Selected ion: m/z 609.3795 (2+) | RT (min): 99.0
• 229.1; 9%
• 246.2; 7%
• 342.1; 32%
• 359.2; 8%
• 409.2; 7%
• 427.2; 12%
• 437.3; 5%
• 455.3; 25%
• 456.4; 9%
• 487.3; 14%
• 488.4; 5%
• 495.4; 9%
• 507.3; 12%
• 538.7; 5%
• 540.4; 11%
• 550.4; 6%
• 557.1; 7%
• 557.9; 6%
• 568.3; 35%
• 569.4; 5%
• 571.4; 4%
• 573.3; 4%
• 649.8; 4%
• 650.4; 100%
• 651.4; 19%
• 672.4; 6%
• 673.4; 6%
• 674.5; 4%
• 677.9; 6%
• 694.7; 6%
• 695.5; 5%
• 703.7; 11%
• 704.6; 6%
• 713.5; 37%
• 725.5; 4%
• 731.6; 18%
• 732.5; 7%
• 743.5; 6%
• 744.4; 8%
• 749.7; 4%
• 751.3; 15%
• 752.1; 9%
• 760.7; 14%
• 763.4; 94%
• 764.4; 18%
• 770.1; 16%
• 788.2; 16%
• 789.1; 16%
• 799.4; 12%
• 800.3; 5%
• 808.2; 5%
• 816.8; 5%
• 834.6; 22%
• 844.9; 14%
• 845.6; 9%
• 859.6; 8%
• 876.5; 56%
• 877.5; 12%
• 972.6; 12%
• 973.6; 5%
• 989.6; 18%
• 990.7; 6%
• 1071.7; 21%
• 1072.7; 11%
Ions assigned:
| m/z | ion |
|---|---|
| 229.1 | b2 |
| 246.2 | y2 |
| 342.1 | b3 |
| 359.2 | y3 |
| 427.2 | a4 |
| 437.3 | b4-H2O |
| 455.3 | b4 |
| 456.4 | b4 iso1 |
| 487.3 | y4 |
| 488.4 | y4 iso1 |
| 495.4 | y8^2+ |
| 540.4 | a5 |
| 550.4 | b5-H2O |
| 568.3 | b5 |
| 569.4 | b5 iso1 |
| 650.4 | y5 |
| 651.4 | y5 iso1 |
| 763.4 | y6 |
| 764.4 | y6 iso1 |
| 876.5 | y7 |
| 877.5 | y7 iso1 |
| 972.6 | b8 or y8-NH3 |
| 989.6 | y8 |
| 990.7 | y8 iso1 |
| 1071.7 | b9 |
| 1072.7 | b9 iso1 |
Assignment: LDILLYQLVK
Reliability: confident, 99%
Alternatives: nothing close
Formula: C59H100N12O15
Theoretical neutral mass: 1216.7431 Da
Mass error: +1.1 ppm
Explained intensity: 61%
Bonds covered: 8 of 9
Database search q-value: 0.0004
Observed mass: 1216.744 Da
Residues the ladder does not order: L1-D2

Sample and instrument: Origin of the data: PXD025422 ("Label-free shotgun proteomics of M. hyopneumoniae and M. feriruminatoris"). The study's record names Mesomycoplasma hyopneumoniae 232 and Mycoplasma feriruminatoris. Washed cell pellets lysed in urea or SDS (FASP) buffer, reduced, alkylated, digested with Lys-C then trypsin, C18 desalted; nanoLC C18 120 min gradient on LTQ-Orbitrap Velos Pro, positive DDA top-20 CID. Experimental condition: strain: 232; material: cells; medium: Hayflick medium without glucose with 0.5% sodium pyruvate; time: 48 h growth. Enzyme used for proteolysis: trypsin. Instrument: LTQ Orbitrap Velos (fragmentation by CID). Fragment m/z values are accurate only to about 0.5.